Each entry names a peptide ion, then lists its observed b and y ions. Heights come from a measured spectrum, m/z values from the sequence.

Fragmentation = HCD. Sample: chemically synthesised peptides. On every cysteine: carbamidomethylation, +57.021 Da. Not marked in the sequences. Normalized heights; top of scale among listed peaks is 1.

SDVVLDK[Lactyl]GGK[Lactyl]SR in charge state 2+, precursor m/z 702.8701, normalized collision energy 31
• 175.12 — 0.32 y1
• 203.07 — 0.28 b2
• 262.15 — 0.06 y2
• 302.13 — 0.97 b3
• 401.20 — 0.15 b4
• 462.27 — 0.02 y3
• 502.77 — 0.07 y8 2+
• 514.29 — 0.20 b5
• 519.29 — 0.40 y4
• 572.30 — 0.03 b10 2+
• 576.31 — 0.30 y5
• 601.84 — 0.07 y10 2+
• 615.81 — 0.07 b11 2+
• 776.43 — 0.40 y6
• 829.43 — 0.04 b7
• 891.45 — 0.41 y7
• 943.47 — 0.05 b9
• 1004.54 — 1.00 y8
• 1103.61 — 0.22 y9
• 1202.67 — 0.04 y10

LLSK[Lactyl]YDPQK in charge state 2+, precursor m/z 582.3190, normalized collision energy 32
• 147.11 — 0.14 y1
• 227.18 — 0.34 b2
• 244.13 — 0.03 y4 2+
• 275.17 — 0.04 y2
• 314.21 — 0.04 b3
• 339.20 — 0.01 b5 2+
• 372.22 — 1.00 y3
• 425.72 — 0.05 y6 2+
• 469.23 — 0.10 y7 2+
• 487.25 — 0.13 y4
• 514.32 — 0.01 b4
• 525.78 — 0.06 y8 2+
• 650.31 — 0.29 y5
• 677.39 — 0.01 b5
• 792.41 — 0.03 b6
• 850.43 — 0.14 y6
• 889.47 — 0.01 b7
• 937.46 — 0.90 y7
• 1017.53 — 0.01 b8
• 1050.55 — 0.12 y8

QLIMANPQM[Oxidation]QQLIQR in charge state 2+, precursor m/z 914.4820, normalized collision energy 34
• 175.12 — 0.46 y1
• 242.15 — 0.95 b2
• 303.18 — 0.34 y2
• 355.23 — 0.84 b3
• 416.26 — 0.27 y3
• 486.27 — 0.07 b4
• 529.35 — 0.20 y4
• 557.31 — 0.09 b5
• 579.31 — 0.43 y9 2+
• 657.40 — 0.16 y5
• 671.35 — 0.04 b6
• 768.41 — 0.05 b7
• 785.46 — 0.23 y6
• 896.47 — 0.05 b8
• 932.50 — 0.14 y7
• 1060.56 — 0.07 y8
• 1157.61 — 1.00 y9
• 1271.65 — 0.39 y10
• 1342.69 — 0.24 y11
• 1473.73 — 0.28 y12
• 1586.81 — 0.12 y13

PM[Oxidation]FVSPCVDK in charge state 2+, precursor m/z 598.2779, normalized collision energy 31
• 147.11 — 0.98 y1
• 245.10 — 1.00 b2
• 262.14 — 0.52 y2
• 361.21 — 0.14 y3
• 392.16 — 0.25 b3
• 491.23 — 0.15 b4
• 549.75 — 0.05 y9 2+
• 578.26 — 0.16 b5
• 618.29 — 0.09 y5
• 675.32 — 0.07 b6
• 835.35 — 0.03 b7
• 934.42 — 0.02 b8
• 1098.50 — 0.04 y9

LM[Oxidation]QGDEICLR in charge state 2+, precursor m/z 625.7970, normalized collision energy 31
• 175.12 — 1.00 y1
• 261.13 — 0.34 b2
• 288.20 — 0.08 y2
• 389.19 — 0.08 b3
• 431.71 — 0.08 y7 2+
• 561.23 — 0.02 b5
• 862.41 — 0.24 y7

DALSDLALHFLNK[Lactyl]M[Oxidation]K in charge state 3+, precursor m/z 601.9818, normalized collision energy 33
• 147.11 — 0.13 y1
• 187.07 — 1.00 b2
• 294.15 — 0.17 y2
• 300.16 — 0.29 b3
• 387.19 — 0.49 b4
• 494.26 — 0.12 y3
• 503.26 — 0.35 y7 2+
• 559.80 — 0.14 y8 2+
• 595.32 — 0.15 y9 2+
• 608.31 — 0.22 y4
• 651.87 — 0.22 y10 2+
• 709.38 — 0.19 y11 2+
• 721.39 — 0.82 y5
• 752.90 — 0.81 y12 2+
• 809.44 — 0.23 y13 2+
• 868.46 — 0.45 y6
• 1005.52 — 0.49 y7
• 1118.60 — 0.18 y8
• 1189.64 — 0.08 y9

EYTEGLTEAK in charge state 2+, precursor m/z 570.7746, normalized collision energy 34
• 147.11 — 0.34 y1
• 218.15 — 0.45 y2
• 293.11 — 0.12 b2
• 347.19 — 0.14 y3
• 394.16 — 0.02 b3
• 448.24 — 0.42 y4
• 561.32 — 0.15 y5
• 618.35 — 1.00 y6
• 747.39 — 0.40 y7
• 848.44 — 0.77 y8
• 1011.50 — 0.04 y9

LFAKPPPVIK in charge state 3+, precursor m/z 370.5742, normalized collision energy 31
• 147.11 — 0.62 y1
• 180.14 — 0.02 y3 2+
• 260.20 — 0.21 y2
• 261.16 — 0.07 b2
• 277.19 — 0.11 y5 2+
• 279.18 — 0.13 b5 2+
• 325.72 — 0.26 y6 2+
• 327.70 — 0.04 b6 2+
• 332.20 — 0.03 b3
• 359.27 — 0.05 y3
• 376.23 — 0.05 b7 2+
• 389.76 — 0.24 y7 2+
• 425.28 — 0.04 y8 2+
• 456.32 — 0.14 y4
• 498.82 — 0.18 y9 2+
• 553.37 — 0.14 y5
• 557.34 — 0.03 b5
• 650.42 — 1.00 y6
• 778.52 — 0.05 y7
• 849.56 — 0.03 y8
• 850.52 — 0.06 b8

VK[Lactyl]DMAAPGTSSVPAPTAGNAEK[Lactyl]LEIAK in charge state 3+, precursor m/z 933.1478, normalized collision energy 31
• 147.11 — 0.18 y1
• 208.11 — 0.07 b3 2+
• 218.15 — 0.14 y2
• 300.19 — 0.22 b2
• 309.15 — 0.09 b5 2+
• 331.23 — 0.11 y3
• 415.22 — 0.18 b3
• 460.28 — 0.14 y4
• 472.23 — 0.23 b9 2+
• 573.36 — 0.03 y5
• 608.33 — 0.04 y11 2+
• 608.80 — 0.04 b12 2+
• 617.30 — 0.03 b5
• 688.33 — 0.86 b6
• 707.38 — 1.00 y13 2+
• 773.48 — 0.10 y6
• 785.39 — 0.06 b7
• 791.43 — 0.35 y15 2+
• 840.96 — 0.10 y16 2+
• 902.52 — 0.10 y7
• 943.46 — 0.14 b9
• 973.56 — 0.02 y8
• 1007.03 — 0.11 y20 2+
• 1012.98 — 0.09 b21 2+
• 1055.55 — 0.16 y21 2+
• 1087.60 — 0.14 y9
• 1126.59 — 0.01 y23 2+
• 1144.62 — 0.15 y10
• 1215.66 — 0.15 y11
• 1216.59 — 0.01 b12
• 1384.68 — 0.05 b14
• 1413.76 — 0.36 y13
• 1581.85 — 0.52 y15

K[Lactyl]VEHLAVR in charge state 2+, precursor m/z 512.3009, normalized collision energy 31
• 175.12 — 0.43 y1
• 274.19 — 0.15 y2
• 298.19 — 0.12 y5 2+
• 300.19 — 0.24 b2
• 340.19 — 0.01 b5 2+
• 345.22 — 0.32 y3
• 362.71 — 0.14 y6 2+
• 375.71 — 0.03 b6 2+
• 412.24 — 0.15 y7 2+
• 429.23 — 0.15 b3
• 458.31 — 0.27 y4
• 566.29 — 0.12 b4
• 595.37 — 0.48 y5
• 679.38 — 0.10 b5
• 724.41 — 1.00 y6
• 750.41 — 0.10 b6
• 823.48 — 0.23 y7
• 849.48 — 0.06 b7

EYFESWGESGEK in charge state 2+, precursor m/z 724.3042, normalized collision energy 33
• 147.11 — 0.87 y1
• 293.11 — 0.83 b2
• 333.18 — 0.26 y3
• 420.21 — 0.71 y4
• 606.27 — 0.89 y6
• 792.35 — 0.60 y7
• 879.38 — 1.00 y8
• 1008.43 — 0.33 y9
• 1155.50 — 0.53 y10

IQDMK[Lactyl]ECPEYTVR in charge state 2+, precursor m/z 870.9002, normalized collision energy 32
• 175.12 — 0.47 y1
• 242.15 — 0.72 b2
• 274.19 — 0.09 y2
• 357.18 — 1.00 b3
• 375.24 — 0.32 y3
• 382.70 — 0.01 y6 2+
• 488.22 — 0.14 b4
• 538.30 — 0.30 y4
• 667.34 — 0.06 y5
• 688.33 — 0.07 b5
• 692.82 — 0.01 y10 2+
• 764.39 — 0.92 y6
• 817.38 — 0.05 b6
• 924.42 — 0.01 y7
• 977.41 — 0.02 b7
• 1053.47 — 0.01 y8
• 1074.46 — 0.01 b8
• 1384.62 — 0.01 y10
• 1467.61 — 0.01 b11
• 1627.71 — 0.01 y12